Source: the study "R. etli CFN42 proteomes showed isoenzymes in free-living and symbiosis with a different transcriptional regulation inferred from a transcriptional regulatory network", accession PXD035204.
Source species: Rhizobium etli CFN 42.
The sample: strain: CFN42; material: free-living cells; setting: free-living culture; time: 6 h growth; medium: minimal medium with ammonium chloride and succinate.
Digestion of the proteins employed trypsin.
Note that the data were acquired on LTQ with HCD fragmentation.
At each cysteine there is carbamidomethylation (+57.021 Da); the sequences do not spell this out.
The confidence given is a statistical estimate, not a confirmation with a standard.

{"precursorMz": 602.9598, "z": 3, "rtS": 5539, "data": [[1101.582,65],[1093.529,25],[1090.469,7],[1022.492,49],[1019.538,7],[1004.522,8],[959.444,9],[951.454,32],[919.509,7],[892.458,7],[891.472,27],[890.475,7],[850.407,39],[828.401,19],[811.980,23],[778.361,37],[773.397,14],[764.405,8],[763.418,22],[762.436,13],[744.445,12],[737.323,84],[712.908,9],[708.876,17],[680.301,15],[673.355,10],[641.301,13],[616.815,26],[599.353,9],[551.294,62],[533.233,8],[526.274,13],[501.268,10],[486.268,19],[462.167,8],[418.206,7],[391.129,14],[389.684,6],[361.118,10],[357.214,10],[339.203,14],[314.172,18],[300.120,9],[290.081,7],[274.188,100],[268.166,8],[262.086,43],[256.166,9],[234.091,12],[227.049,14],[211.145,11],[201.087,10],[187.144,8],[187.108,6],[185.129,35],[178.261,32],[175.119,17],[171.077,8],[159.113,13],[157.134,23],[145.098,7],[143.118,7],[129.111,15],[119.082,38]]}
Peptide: TCEALMPLIHDHDVR
Estimated probability: 0.99
Modified residues: only the fixed ones | Chemical formula: C76H123N23O24S2 | Precursor error: +1.3 ppm | Intensity explained: 39% | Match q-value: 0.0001 | Protein's organism: Rhizobium etli | Order taken from the database: T1-C2, H12-D13
Peak annotations:
ion	m/z
y1	175.119
a2	234.091
b2	262.086
y2	274.188
internal EAL	314.172
internal CEA	361.118
y6^2	389.684
b3	391.129
b4	462.167
y4	526.274
y9^2	551.294
y10^2	616.815
y5	641.301
y11^2	673.355
y12^2	708.876
y13^2	773.397
y6	778.361
y8	1004.522
y9	1101.582
Further peaks fit a co-eluting peptide: IAATLGFDENR, 2+, precursor 603.81. Ions: b2 185.129, b3 256.166, b4 357.214, y3 418.206, y4 533.233, y5 680.301, y6 737.323, y7 850.407, y8 951.454, y9 1022.492, y10 1093.529